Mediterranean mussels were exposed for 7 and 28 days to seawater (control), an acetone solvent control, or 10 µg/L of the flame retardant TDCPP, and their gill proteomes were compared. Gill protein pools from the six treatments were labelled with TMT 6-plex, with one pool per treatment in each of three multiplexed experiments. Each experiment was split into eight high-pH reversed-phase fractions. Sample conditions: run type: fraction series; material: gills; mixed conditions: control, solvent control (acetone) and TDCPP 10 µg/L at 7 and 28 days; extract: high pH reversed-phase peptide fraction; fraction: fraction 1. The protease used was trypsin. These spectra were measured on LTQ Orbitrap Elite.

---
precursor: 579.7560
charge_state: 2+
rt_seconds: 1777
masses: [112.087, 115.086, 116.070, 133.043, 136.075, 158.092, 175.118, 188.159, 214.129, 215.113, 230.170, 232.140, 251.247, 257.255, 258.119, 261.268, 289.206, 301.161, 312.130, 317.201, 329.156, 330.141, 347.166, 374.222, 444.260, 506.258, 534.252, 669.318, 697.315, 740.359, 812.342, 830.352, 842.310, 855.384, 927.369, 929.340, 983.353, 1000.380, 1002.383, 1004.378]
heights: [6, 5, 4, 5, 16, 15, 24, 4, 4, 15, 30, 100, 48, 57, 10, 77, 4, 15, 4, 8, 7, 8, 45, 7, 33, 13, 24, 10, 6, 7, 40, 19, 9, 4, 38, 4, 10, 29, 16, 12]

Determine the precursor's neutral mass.
1157.497 Da. Working: subtract the proton mass 1.00728 from the m/z, then multiply by 2.

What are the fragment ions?
imm(R-NH3) 112.09
imm(C(cam)) 133.04
imm(Y) 136.08
y1-NH3 158.09
y1 175.12
y2-H2O 214.13
y2-NH3 215.11
cleaved tag 230.17
y2 232.14
a1 289.21
b1 317.20
y3-H2O 329.16
y3-NH3 330.14
y3 347.17
b2 374.22
a3 506.26
b3 534.25
a4 669.32
b4 697.32
b5 812.34
y7 842.31
b6 927.37

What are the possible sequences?
(+229.16)-SGC(+57.02)YDN(+0.98)GR
Reliability: firm, 99%
Alternative assignments: none

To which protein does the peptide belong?
Uncharacterized protein (MGAL_10B001637, A0A8B6CB58), residues 32 to 39.

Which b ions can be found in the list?
b1, b2, b3, b4, b5 and b6.

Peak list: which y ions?
y1, y2, y3 and y7.